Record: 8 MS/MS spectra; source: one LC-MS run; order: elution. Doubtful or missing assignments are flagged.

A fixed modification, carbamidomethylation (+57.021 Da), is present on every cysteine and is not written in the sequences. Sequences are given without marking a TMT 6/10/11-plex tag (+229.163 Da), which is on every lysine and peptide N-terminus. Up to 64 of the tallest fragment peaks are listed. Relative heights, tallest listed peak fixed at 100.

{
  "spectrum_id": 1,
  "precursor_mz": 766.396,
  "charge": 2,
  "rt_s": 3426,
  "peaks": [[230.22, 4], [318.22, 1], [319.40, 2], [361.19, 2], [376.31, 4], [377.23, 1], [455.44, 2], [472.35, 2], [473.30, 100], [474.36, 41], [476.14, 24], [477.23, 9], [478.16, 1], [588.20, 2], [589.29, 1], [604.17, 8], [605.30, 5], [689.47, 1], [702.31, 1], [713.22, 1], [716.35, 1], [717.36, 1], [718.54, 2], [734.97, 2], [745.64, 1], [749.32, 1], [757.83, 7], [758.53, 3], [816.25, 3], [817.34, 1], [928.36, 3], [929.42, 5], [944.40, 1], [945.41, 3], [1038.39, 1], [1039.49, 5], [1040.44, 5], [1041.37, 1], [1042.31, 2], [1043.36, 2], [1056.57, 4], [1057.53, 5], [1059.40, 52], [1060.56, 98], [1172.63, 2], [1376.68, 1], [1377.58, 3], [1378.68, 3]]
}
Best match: MDQPN(+0.98)QDPK - 0.55; else MDQ(+0.98)PNQDPK - 0.20; else MDQPNQ(+0.98)DPK - 0.10
Localization is not certain.
Marked peaks (top candidate): 376.31 (y1); 377.23 (y1 M+1); 473.30 (y2); 474.36 (y2 M+1); 476.14 (b2); 477.23 (b2 M+1); 604.17 (b3); 816.25 (b5); 817.34 (b5 M+1); 928.36 (y6); 1039.49 (y7-NH3); 1056.57 (y7); 1059.40 (b7)

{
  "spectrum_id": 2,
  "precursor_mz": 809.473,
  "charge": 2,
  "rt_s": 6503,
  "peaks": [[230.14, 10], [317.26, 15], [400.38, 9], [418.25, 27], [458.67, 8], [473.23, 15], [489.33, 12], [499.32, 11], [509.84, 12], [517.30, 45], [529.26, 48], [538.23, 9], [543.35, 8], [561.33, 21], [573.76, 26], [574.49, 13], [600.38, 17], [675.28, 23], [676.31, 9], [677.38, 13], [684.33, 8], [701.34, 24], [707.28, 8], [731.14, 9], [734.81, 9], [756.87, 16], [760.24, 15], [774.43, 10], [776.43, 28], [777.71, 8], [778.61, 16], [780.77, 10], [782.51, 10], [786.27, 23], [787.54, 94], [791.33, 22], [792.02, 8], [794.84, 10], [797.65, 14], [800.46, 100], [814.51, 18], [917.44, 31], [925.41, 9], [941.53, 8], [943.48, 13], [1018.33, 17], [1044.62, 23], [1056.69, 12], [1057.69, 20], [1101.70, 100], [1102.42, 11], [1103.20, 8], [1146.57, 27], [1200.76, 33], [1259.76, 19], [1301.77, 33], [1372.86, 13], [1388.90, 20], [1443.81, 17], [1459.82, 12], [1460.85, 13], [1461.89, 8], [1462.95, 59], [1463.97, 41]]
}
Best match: STVGTEITGALLAR - 0.99
Share of listed intensity explained: 48%
Marked peaks: 317.26 (b1); 418.25 (b2); 489.33 (a3); 499.32 (b3-H2O); 517.30 (b3); 543.35 (y5); 600.38 (y6); 675.28 (b5); 676.31 (b5 M+1); 701.34 (y7); 776.43 (a6); 800.46 (prec-H2O++); 814.51 (y8); 917.44 (b7); 943.48 (y9); 1044.62 (y10); 1101.70 (y11); 1146.57 (b10); 1200.76 (y12); 1259.76 (b11); 1301.77 (y13); 1372.86 (b12); 1443.81 (b13)

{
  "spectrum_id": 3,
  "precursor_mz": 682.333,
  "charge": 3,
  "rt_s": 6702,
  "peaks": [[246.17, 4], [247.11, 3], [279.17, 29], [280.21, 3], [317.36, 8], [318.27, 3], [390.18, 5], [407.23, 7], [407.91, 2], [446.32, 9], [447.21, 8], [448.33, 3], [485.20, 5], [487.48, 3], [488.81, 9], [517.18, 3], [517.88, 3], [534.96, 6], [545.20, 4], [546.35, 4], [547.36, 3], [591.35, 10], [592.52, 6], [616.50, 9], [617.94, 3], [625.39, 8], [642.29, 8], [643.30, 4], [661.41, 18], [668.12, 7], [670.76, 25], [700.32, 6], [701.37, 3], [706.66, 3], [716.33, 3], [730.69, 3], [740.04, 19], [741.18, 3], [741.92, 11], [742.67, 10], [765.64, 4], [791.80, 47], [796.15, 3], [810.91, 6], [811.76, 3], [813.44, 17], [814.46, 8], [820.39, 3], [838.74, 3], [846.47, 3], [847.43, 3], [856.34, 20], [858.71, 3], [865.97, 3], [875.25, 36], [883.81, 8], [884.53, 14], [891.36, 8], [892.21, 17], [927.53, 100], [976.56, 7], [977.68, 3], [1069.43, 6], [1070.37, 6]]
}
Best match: GVVTGGLYGDTQTCQPY - 0.90
Share of listed intensity explained: 31%
Marked peaks: 279.17 (y2); 407.23 (y3); 485.20 (b3); 488.81 (b8++); 616.50 (b11-H2O++); 625.39 (b11++ or b5-H2O); 668.12 (y5); 700.32 (b6); 701.37 (b6 M+1); 740.04 (b13++); 796.15 (y6); 813.44 (b7); 814.46 (b7 M+1); 875.25 (b15-H2O++); 883.81 (b15++); 976.56 (b8); 977.68 (b8 M+1); 1069.43 (y9)

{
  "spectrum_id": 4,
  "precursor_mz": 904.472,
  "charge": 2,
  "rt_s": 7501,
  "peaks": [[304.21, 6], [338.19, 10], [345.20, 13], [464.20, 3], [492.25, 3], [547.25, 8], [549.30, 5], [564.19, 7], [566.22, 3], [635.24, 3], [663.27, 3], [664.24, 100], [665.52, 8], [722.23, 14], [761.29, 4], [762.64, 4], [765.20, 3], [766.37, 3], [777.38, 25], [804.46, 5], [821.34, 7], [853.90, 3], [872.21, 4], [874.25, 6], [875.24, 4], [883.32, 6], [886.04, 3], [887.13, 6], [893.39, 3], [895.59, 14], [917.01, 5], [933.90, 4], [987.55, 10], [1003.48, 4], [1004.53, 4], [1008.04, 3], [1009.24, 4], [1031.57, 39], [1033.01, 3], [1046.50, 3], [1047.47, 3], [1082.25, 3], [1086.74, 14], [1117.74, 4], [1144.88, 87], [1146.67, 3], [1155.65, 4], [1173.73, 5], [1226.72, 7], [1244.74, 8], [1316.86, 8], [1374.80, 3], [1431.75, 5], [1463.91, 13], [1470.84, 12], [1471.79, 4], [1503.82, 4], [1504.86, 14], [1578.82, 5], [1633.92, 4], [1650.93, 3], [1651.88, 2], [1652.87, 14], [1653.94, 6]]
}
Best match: unknown

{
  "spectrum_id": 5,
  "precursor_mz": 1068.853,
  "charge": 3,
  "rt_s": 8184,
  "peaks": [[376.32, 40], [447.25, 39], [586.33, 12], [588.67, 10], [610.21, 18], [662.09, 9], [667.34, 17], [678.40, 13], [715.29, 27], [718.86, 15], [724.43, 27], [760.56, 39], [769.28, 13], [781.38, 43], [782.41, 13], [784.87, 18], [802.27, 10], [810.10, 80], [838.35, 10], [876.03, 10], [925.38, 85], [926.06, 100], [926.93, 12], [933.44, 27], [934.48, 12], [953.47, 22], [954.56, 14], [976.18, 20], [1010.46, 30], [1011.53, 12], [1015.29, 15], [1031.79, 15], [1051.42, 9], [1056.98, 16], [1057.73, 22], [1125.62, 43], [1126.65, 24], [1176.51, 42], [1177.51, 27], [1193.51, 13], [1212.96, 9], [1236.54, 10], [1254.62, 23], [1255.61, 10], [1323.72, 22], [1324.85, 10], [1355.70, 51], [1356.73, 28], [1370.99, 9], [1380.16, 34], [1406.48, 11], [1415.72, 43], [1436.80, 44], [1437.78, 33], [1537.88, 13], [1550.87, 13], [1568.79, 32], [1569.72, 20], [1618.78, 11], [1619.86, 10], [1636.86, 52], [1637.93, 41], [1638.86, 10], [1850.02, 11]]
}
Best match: DQIESMGGEFLTVNVTEDGN(+0.98)GGGGYAK - 0.98
Share of listed intensity explained: 74%
Marked peaks: 376.32 (y1); 447.25 (y2); 586.33 (b3); 667.34 (y4); 678.40 (y12++); 715.29 (b4); 718.86 (y13-H2O++ or b11++); 724.43 (y5); 781.38 (y6); 782.41 (y6 M+1); 784.87 (y14++); 810.10 (b13-H2O++); 838.35 (y7); 876.03 (b14++ or y16-H2O++); 925.38 (b15++); 933.44 (b6); 934.48 (b6 M+1); 953.47 (y8); 954.56 (y8 M+1); 976.18 (b16++); 1010.46 (y9); 1011.53 (y9 M+1); 1015.29 (y18++); 1031.79 (b17-H2O++); 1125.62 (y10); 1176.51 (b9); 1177.51 (b9 M+1); 1212.96 (b21++); 1236.54 (y11-H2O or y23-H2O++); 1254.62 (y11); 1255.61 (y11 M+1); 1323.72 (b10); 1324.85 (b10 M+1); 1355.70 (y12); 1356.73 (y12 M+1); 1436.80 (b11); 1437.78 (b11 M+1); 1537.88 (b12); 1568.79 (y14); 1569.72 (y14 M+1); 1618.78 (b13-H2O); 1619.86 (b13-H2O M+1); 1636.86 (b13); 1637.93 (b13 M+1); 1850.02 (b15)

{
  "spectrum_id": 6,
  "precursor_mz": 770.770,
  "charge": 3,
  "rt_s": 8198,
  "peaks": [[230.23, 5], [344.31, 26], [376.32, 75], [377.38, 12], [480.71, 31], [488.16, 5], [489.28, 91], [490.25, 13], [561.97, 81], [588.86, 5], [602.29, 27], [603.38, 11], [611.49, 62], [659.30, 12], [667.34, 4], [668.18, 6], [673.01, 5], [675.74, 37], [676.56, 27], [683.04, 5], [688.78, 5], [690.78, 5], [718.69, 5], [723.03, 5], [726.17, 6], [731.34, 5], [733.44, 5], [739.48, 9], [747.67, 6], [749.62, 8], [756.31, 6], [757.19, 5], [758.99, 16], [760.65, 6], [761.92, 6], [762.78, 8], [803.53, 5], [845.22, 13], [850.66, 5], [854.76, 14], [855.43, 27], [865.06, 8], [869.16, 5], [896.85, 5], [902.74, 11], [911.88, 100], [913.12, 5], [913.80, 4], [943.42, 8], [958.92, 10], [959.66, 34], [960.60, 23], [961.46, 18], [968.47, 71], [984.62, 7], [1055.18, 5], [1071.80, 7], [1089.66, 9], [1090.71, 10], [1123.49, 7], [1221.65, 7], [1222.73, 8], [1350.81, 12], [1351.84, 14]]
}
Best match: NPPPPINYVEWN(+0.98)GLIK - 0.90
Share of listed intensity explained: 68%
Marked peaks: 344.31 (b1); 376.32 (y1); 377.38 (y1 M+1); 480.71 (y6++ or b7++); 489.28 (y2); 490.25 (y2 M+1); 561.97 (b8++); 602.29 (y3 or b9-H2O++); 611.49 (b9++); 659.30 (y4); 675.74 (b10++); 733.44 (y10++); 854.76 (b13++); 902.74 (b14-H2O++); 911.88 (b14++); 959.66 (b7); 968.47 (b15++); 1089.66 (y7); 1221.65 (b9); 1350.81 (b10); 1351.84 (y9)

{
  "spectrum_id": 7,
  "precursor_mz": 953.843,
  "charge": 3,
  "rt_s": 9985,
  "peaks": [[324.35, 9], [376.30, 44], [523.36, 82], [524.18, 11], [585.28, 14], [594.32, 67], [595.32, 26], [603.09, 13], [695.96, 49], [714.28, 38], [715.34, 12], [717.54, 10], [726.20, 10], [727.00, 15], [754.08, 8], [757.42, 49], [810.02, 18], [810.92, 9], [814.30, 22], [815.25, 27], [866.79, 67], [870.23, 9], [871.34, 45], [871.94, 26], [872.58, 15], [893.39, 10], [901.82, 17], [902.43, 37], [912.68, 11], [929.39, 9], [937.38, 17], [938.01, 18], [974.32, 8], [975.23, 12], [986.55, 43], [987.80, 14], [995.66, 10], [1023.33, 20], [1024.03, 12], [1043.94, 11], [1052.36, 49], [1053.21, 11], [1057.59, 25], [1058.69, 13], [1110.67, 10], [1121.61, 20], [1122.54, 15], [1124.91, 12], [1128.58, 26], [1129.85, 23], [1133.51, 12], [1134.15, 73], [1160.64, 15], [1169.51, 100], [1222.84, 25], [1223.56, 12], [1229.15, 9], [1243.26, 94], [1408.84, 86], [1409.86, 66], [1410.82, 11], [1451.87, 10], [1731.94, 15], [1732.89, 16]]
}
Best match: NLQEPYFTWPLIAADGGYAFK - 0.99
Share of listed intensity explained: 66%
Marked peaks: 376.30 (y1); 523.36 (y2); 524.18 (y2 M+1); 585.28 (b3); 594.32 (y3); 595.32 (y3 M+1); 714.28 (b4); 715.34 (b4 M+1); 717.54 (y12-H2O++); 757.42 (y4); 810.02 (b11++); 814.30 (y5); 866.79 (b12++); 870.23 (y14++); 871.34 (y6); 902.43 (b13++); 937.38 (b14++); 986.55 (y7); 1024.03 (b16++); 1052.36 (b17++); 1057.59 (y8); 1058.69 (y8 M+1); 1110.67 (y9-H2O); 1121.61 (b7); 1122.54 (b7 M+1); 1128.58 (y9); 1133.51 (b18++); 1169.51 (b19++); 1222.84 (b8); 1408.84 (b9); 1409.86 (b9 M+1); 1451.87 (y12); 1731.94 (b12); 1732.89 (b12 M+1)

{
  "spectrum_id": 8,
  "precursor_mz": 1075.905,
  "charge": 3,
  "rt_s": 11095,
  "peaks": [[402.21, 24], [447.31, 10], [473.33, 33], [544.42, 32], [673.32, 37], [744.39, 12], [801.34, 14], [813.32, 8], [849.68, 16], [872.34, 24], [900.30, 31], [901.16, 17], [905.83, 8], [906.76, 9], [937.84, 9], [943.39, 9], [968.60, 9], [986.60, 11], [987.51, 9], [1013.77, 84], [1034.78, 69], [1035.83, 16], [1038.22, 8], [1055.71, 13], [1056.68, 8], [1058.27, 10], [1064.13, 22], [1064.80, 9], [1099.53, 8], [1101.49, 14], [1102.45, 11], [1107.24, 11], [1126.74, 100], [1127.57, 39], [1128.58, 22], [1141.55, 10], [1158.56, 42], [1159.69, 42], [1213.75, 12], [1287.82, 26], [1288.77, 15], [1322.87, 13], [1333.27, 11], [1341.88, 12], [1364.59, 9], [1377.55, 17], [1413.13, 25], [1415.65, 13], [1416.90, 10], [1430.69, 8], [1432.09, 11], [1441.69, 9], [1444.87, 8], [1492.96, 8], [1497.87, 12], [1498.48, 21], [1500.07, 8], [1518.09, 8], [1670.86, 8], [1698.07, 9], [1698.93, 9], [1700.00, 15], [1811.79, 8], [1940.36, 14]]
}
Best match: SENIAGVLLPVFEVLQEGN(+0.98)NAQEAAGLGR - 0.50; else SENIAGVLLPVFEVLQEGNN(+0.98)AQEAAGLGR - 0.45
Localization is not certain.
Marked peaks (top candidate): 402.21 (y4); 473.33 (y5); 544.42 (y6); 673.32 (y7 or b4); 744.39 (b5); 801.34 (y8 or b6); 849.68 (b14++); 872.34 (y9); 900.30 (b7); 901.16 (b7 M+1); 905.83 (b15++); 986.60 (y10); 987.51 (y10 M+1); 1013.77 (b8); 1034.78 (b17++); 1101.49 (y11); 1102.45 (y11 M+1); 1107.24 (y21++); 1126.74 (b9); 1127.57 (b9 M+1); 1141.55 (y12-NH3); 1158.56 (y12); 1287.82 (y13); 1288.77 (y13 M+1); 1322.87 (b11); 1341.88 (b23++); 1377.55 (b24++); 1413.13 (b25++); 1415.65 (y14); 1497.87 (b27++); 1698.07 (b14); 1698.93 (b14 M+1)

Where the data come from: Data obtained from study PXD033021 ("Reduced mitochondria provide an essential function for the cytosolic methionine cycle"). Taxonomy: Paratrimastix pyriformis. enzyme=trypsin. Instrument and fragmentation method: Orbitrap Fusion, CID. Fragments were measured at unit resolution, so match them within 0.5 m/z.